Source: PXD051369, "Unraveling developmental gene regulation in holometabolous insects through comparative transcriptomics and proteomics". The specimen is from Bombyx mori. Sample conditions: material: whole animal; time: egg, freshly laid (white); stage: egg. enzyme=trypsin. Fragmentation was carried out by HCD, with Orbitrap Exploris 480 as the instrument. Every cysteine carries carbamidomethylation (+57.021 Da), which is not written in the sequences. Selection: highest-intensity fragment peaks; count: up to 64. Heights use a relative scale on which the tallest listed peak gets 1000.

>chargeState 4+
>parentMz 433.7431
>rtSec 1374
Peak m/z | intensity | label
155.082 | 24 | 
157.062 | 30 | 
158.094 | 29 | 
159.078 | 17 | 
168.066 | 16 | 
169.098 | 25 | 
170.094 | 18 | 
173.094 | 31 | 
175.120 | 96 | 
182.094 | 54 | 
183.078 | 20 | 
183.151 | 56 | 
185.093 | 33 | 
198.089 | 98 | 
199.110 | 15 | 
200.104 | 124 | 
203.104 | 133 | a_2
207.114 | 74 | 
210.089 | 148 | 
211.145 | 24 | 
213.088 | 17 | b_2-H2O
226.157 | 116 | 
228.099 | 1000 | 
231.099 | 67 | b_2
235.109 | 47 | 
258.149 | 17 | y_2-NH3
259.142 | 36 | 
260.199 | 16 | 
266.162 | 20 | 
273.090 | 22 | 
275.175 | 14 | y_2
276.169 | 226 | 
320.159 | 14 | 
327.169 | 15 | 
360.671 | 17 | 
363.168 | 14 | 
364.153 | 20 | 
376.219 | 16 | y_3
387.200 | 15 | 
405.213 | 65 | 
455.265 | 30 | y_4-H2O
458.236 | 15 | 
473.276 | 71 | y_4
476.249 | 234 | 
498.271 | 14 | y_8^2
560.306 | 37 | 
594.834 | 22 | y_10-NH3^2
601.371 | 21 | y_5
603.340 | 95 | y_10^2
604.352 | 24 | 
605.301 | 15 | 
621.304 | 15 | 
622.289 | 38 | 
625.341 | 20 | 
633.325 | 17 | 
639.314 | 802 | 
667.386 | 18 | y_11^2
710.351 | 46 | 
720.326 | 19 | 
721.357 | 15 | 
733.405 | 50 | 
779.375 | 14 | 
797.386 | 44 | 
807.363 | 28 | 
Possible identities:
- TEAPKPIEQHKPTQK [very likely, 90%]
Mass error: +6.8 ppm; Matched intensity: 12%; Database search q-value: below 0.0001; Protein: Strictosidine synthase conserved region domain-containing protein (A0A8R2APC6); Location: 454-468; Residues the ladder does not order: T1-E2, A3-P4, P6-I7, E8-H10, Q14-K15